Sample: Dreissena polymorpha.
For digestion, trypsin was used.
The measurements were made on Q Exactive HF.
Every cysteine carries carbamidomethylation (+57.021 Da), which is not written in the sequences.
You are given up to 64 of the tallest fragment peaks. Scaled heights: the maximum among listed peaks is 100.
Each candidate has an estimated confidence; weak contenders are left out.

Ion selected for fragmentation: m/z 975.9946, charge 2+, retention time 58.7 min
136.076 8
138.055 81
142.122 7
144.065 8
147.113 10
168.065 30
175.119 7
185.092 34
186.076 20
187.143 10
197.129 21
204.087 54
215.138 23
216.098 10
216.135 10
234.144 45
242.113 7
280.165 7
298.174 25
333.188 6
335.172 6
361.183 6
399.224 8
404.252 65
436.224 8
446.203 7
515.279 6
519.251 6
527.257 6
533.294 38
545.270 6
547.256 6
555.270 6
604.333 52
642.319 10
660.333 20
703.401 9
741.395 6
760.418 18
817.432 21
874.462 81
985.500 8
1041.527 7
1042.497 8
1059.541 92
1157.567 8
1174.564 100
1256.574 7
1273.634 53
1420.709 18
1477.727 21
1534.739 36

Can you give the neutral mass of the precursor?
Take the m/z, subtract 1.00728, multiply what remains by 2, and you get 1949.975 Da.

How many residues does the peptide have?
21 residues long.

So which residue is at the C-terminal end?
K = lysine.

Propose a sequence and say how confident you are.
LTTTGGFVDGQGGGVAEGLSK (0.99)

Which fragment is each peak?
* 147.113 = y1
* 187.143 = a2
* 197.129 = b2-H2O
* 215.138 = b2
* 216.098 = int. TGG
* 216.135 = y2-H2O
* 234.144 = y2
* 298.174 = b3-H2O
* 399.224 = b4-H2O
* 404.252 = y4
* 515.279 = y5-H2O
* 533.294 = y5
* 604.333 = y6
* 660.333 = b7-H2O
* 703.401 = y7
* 760.418 = y8
* 817.432 = y9
* 874.462 = y10
* 985.500 = y11-NH3
* 1041.527 = y12-H2O
* 1042.497 = y12-NH3
* 1059.541 = y12
* 1174.564 = y13
* 1273.634 = y14
* 1420.709 = y15
* 1477.727 = y16
* 1534.739 = y17